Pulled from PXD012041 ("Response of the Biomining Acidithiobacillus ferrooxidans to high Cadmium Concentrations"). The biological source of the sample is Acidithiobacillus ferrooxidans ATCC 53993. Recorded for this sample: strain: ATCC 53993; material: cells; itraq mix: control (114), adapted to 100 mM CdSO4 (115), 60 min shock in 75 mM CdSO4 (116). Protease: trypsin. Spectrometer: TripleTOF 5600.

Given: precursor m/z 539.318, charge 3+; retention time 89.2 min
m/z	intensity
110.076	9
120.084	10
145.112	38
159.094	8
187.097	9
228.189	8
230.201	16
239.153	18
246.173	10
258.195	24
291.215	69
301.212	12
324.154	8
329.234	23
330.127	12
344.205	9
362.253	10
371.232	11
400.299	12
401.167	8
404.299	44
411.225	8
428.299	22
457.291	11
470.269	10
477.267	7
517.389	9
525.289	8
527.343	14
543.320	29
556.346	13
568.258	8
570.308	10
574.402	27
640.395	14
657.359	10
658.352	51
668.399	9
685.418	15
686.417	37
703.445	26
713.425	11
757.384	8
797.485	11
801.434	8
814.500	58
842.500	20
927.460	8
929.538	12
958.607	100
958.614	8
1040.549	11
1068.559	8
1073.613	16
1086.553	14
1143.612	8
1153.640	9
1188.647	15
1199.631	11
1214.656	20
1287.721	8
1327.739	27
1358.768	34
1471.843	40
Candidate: (+144.10)-LAVDDVREGLLK(+144.10)
Posterior probability: 0.99
Modifications: an iTRAQ 4-plex tag on the N-terminus and an iTRAQ 4-plex tag on K12 | Calculated monoisotopic mass: 1614.9548 Da | Share of listed intensity explained: 39% | Backbone bonds with an ion: 10 of 11 | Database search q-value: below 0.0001 | Taxon: Acidithiobacillus ferrooxidans | Precursor neutral mass: 1614.932 Da
Peaks accounted for: 291.22 y1, 658.35 b5, 404.30 y2, 686.42 y5-NH3, 1358.77 y11, 543.32 b4, 574.40 y4, 703.45 y5, 258.20 b1, 329.23 b2, 428.30 b3, 230.20 a1, 400.30 a3, 330.13 int VDD, 517.39 y3, 401.17 int AVDD, 958.61 y7, 1287.72 y10